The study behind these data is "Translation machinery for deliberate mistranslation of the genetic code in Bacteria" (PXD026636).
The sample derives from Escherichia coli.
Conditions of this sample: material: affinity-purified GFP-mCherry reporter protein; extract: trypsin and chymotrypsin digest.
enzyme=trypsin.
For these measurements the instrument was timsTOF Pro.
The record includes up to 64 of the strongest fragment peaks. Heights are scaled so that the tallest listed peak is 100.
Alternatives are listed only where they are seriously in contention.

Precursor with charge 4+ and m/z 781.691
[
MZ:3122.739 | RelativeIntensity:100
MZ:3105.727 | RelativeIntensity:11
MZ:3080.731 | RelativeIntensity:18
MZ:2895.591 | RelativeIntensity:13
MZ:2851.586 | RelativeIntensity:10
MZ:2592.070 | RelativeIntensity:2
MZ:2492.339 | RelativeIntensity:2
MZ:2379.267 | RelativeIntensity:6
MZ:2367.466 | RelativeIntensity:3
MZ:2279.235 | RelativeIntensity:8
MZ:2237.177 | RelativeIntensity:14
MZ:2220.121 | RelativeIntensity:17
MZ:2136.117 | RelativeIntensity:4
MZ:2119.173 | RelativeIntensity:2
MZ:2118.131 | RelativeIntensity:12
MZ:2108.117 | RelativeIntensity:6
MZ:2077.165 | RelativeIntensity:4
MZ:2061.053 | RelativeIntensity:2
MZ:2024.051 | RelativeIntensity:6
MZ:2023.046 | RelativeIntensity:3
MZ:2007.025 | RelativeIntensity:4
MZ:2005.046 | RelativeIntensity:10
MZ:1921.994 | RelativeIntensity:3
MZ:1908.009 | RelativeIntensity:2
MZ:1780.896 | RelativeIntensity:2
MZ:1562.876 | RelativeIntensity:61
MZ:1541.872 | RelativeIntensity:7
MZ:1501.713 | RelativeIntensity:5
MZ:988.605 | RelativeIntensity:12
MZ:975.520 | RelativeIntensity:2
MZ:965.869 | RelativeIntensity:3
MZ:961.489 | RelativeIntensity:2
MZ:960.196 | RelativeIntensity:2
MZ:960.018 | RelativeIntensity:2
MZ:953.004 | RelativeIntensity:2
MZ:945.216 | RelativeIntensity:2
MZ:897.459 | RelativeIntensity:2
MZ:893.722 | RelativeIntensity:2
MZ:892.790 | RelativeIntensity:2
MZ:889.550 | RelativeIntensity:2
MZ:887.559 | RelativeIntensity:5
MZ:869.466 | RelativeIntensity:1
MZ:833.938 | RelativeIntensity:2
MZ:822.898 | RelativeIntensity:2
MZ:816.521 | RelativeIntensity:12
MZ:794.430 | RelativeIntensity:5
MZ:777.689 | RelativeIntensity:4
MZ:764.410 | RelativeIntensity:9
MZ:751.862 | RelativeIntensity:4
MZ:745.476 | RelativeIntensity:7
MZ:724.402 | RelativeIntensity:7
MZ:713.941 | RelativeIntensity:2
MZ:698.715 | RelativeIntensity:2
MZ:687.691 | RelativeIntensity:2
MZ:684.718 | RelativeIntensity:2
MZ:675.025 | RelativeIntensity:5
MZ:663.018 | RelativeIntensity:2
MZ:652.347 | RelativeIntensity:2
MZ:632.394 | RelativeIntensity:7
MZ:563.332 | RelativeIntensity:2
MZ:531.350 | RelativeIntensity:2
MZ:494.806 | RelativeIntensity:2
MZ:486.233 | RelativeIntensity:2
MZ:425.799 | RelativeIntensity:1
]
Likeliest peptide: TKPHVNVGTIGHVDHGK[Carbamyl]TTLTAAITTVLAK
Posterior probability: 25%
Close rivals: [Carbamyl]-TKPHVNVGTIGHVDHGKTTLTAAITTVLAK - 5%
Same sequence; the site is what is uncertain.
Assigned peaks (best match): 531.35 -> y5 | 632.39 -> y6 | 745.48 -> y7 | 816.52 -> y8 | 887.56 -> y9 | 988.61 -> y10 | 494.81 -> y10(2+) | 2077.17 -> y20 | 724.40 -> y28(4+) | 563.33 -> b5 | 1921.99 -> b18 | 961.49 -> b18(2+) | 2023.05 -> b19 | 675.03 -> b19(3+) | 2136.12 -> b20 | 2237.18 -> b21 | 2379.27 -> b23 | 2492.34 -> b24 | 953.00 -> b18-17(2+) | 2005.05 -> b19-18 | 2118.13 -> b20-18 | 2220.12 -> b21-17 | 2024.05 -> b19+i